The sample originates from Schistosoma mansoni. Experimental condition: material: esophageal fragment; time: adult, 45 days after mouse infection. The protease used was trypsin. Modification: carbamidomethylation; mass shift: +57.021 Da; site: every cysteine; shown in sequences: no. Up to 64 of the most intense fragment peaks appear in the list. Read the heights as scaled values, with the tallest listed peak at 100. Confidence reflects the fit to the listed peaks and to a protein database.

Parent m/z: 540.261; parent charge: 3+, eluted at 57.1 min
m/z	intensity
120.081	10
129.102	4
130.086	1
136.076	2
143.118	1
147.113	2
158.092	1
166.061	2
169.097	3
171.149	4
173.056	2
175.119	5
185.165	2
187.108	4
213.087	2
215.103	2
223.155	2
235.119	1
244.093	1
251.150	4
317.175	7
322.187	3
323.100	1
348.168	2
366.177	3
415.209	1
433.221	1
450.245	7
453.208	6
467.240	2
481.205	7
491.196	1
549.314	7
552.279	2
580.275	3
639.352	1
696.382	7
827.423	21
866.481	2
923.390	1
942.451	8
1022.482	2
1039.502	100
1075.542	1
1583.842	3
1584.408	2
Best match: VDDLHPDMFVQFR
P(correct): 99%
Modifications: none | Theoretical neutral mass: 1617.7610 Da | Matched intensity: 79% | Cleavages seen: 9 of 12 | From protein: Titin (A0A5K4F423) | Residues: 3480-3492 | Organism: Schistosoma mansoni | Neutral mass: 1617.761 Da | Stretches of unproven order: V1-D2, D3-H5
Peak annotations: 175.119 is y1 | 322.187 is y2 | 450.245 is y3 | 549.314 is y4 | 696.382 is y5 | 827.423 is y6 | 942.451 is y7 | 1039.502 is y8 | 215.103 is b2 | 580.275 is b5 | 923.390 is b8 | 158.092 is y1-NH3 | 433.221 is y3-NH3 | 1022.482 is y8-NH3 | 187.108 is a2 | 552.279 is a5 | 213.087 is internal PD | 223.155 is internal LH-CO | 235.119 is internal HP | 251.150 is internal LH | 366.177 is internal DLH | 481.205 is internal DDLH | 491.196 is internal PDMF | 120.081 is imm. F